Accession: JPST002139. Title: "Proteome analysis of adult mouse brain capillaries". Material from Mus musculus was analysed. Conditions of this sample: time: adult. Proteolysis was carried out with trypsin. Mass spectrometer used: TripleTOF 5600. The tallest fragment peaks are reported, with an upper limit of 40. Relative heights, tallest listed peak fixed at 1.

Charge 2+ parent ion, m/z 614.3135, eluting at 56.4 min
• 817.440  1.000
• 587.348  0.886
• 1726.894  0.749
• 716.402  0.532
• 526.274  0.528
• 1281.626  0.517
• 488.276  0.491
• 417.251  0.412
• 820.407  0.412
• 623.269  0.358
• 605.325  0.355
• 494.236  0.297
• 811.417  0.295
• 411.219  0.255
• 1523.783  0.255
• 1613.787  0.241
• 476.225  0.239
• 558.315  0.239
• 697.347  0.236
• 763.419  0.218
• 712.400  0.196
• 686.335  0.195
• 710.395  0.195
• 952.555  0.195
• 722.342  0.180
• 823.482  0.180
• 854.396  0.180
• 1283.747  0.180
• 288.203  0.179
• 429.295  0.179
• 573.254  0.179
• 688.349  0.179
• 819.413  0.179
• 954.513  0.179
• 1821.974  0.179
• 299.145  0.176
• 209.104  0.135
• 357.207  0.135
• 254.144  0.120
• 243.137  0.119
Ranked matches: {"[Gln->pyro-Glu]-QGLETEVAELR": 0.99}
PTMs: cyclisation to pyroglutamate on the N-terminus
Elemental formula: C52H86N14O20
Theoretical neutral mass: 1226.6143 Da
Precursor error: -1.5 ppm
Share of listed intensity explained: 34%
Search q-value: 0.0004
Organism: Mus musculus
Residues whose order the peaks leave open: Q1-E4, L10-R11
Interpreted peaks: 288.203 = y2 +LR; 417.251 = y3 +E; 488.276 = y4 +A; 587.348 = y5 +V; 716.402 = y6 +E; 817.440 = y7 +T; 623.269 = b6-18; 722.342 = b7-18